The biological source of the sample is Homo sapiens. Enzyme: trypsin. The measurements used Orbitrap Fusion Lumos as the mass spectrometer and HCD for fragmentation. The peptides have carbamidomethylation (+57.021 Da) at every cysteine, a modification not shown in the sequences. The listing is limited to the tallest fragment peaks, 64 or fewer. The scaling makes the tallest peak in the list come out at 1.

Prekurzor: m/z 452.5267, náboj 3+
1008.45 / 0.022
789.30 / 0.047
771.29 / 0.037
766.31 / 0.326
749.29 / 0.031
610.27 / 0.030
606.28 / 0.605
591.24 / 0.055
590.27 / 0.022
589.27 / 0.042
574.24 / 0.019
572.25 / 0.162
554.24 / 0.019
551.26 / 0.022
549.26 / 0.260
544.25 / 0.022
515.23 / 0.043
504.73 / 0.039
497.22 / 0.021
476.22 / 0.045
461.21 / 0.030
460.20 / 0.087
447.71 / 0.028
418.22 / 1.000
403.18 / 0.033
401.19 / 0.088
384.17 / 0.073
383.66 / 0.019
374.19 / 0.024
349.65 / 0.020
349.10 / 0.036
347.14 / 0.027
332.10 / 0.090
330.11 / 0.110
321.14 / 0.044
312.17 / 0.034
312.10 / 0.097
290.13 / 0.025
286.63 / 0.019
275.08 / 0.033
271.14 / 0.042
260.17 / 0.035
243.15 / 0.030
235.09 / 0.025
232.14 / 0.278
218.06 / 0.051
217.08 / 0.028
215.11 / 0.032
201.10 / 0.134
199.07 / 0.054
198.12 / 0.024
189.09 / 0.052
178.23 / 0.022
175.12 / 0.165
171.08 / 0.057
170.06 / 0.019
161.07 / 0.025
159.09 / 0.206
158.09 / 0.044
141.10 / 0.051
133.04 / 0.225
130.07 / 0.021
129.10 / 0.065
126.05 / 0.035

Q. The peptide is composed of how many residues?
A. It contains 10 residues.

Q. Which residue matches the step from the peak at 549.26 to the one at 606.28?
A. Spacing 57.02 -> glycine (G), residue mass 57.02.

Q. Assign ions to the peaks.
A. {"175.12": "y(1)", "232.14": "y(2)", "418.22": "y(3)", "549.26": "y(4)", "606.28": "y(5)", "766.31": "y(6)", "383.66": "y(6)++", "1008.45": "y(7)", "504.73": "y(7)++", "217.08": "b(2)", "158.09": "y(1)-NH3", "215.11": "y(2)-NH3", "401.19": "y(3)-NH3", "201.10": "y(3)-NH3++", "749.29": "y(6)-NH3", "199.07": "b(2)-H2O", "330.11": "b(3)-H2O", "572.25": "b(4)-H2O", "286.63": "b(4)-H2O++", "789.30": "b(6)-H2O", "189.09": "a(2)", "218.06": "int. CG", "349.10": "int. CGM", "374.19": "int. MK[+114.0429]", "403.18": "int. K[+114.0429]C", "460.20": "int. K[+114.0429]CG", "591.24": "int. MK[+114.0429]CG", "133.04": "imm. C(cam)", "159.09": "imm. W"}

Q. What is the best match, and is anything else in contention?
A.
* ESMK[+114.0429]CGMWGR (99%)

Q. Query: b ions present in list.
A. b2.